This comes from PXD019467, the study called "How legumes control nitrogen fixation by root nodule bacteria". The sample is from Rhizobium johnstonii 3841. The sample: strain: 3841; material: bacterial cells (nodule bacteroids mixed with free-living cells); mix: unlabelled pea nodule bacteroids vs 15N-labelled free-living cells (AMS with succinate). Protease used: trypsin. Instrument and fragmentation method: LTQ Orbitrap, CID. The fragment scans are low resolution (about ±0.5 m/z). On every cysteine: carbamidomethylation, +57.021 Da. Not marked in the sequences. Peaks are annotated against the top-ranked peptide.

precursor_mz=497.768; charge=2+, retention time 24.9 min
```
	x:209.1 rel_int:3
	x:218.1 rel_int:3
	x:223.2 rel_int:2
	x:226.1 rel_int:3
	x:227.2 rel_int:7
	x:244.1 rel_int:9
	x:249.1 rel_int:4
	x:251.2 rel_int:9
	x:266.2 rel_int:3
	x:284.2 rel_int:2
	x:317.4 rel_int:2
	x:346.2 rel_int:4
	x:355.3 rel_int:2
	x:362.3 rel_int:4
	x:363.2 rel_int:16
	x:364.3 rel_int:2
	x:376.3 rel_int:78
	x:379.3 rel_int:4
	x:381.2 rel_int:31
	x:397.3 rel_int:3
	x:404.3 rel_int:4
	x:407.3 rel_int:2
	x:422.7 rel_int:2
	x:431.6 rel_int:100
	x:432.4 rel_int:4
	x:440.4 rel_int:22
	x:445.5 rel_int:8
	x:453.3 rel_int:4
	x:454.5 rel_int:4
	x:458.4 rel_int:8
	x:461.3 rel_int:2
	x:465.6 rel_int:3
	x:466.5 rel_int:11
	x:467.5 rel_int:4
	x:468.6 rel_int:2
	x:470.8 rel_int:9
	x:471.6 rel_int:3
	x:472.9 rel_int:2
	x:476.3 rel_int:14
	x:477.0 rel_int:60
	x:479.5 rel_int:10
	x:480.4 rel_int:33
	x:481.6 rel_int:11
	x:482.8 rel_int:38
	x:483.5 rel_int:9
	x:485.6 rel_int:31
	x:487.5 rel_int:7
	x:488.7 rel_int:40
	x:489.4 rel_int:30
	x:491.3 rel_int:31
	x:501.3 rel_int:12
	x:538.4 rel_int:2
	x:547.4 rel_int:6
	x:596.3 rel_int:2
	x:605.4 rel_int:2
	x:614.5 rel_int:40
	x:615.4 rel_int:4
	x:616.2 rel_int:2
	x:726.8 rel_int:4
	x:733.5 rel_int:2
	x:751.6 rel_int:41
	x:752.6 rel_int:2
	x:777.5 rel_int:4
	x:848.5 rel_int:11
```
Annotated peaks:
218.1 → y2
317.4 → y3
404.3 → y4
501.3 → y5
251.2 → y5++
614.5 → y6
751.6 → y7
376.3 → y7++
440.4 → y8++
244.1 → b2
381.2 → b3
777.5 → b7
848.5 → b8
733.5 → y7-H2O
226.1 → b2-H2O
227.2 → b2-NH3
363.2 → b3-H2O
476.3 → b4-H2O
488.7 → precursor-H2O++
615.4 → y6 iso1
752.6 → y7 iso1
Leading candidate: DQHLPSVAK (99%)
Calculated mass: 993.5243 Da
Matched intensity: 43%
Bond coverage: 8 of 8
From protein: GFO/IDH/MocA family oxidoreductase (RL1574, Q1MIZ1)
Neutral mass: 993.521 Da